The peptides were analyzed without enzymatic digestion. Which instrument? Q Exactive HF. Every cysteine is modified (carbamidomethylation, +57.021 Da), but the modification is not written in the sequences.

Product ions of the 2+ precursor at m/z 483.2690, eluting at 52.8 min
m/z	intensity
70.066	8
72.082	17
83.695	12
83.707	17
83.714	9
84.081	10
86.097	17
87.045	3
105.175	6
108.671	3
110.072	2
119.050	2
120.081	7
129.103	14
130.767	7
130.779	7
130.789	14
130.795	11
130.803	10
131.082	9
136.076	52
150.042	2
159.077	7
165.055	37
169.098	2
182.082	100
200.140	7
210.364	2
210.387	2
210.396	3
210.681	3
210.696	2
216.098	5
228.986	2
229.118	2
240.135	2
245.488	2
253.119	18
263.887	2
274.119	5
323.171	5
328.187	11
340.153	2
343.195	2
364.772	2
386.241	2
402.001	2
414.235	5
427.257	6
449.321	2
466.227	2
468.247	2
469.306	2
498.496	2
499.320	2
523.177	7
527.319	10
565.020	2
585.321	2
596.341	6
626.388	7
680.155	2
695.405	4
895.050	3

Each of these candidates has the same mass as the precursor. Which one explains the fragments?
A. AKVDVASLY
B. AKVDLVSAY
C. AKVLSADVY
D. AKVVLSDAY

B

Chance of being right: 0.99
Marked peaks: 72.082 [immonium V] | 84.081 [immonium K-NH3] | 86.097 [immonium L/I] | 131.082 [int(SA-CO)] | 136.076 [immonium Y] | 159.077 [int(SA)] | 182.082 [y(1)] | 200.140 [b(2)] | 229.118 [int(DL)] | 253.119 [y(2)] | 328.187 [int(VDL)] | 340.153 [y(3)] | 386.241 [a(4)] | 414.235 [b(4)] | 427.257 [int(VDLV)] | 527.319 [b(5)] | 626.388 [b(6)] | 695.405 [b(7)-H2O]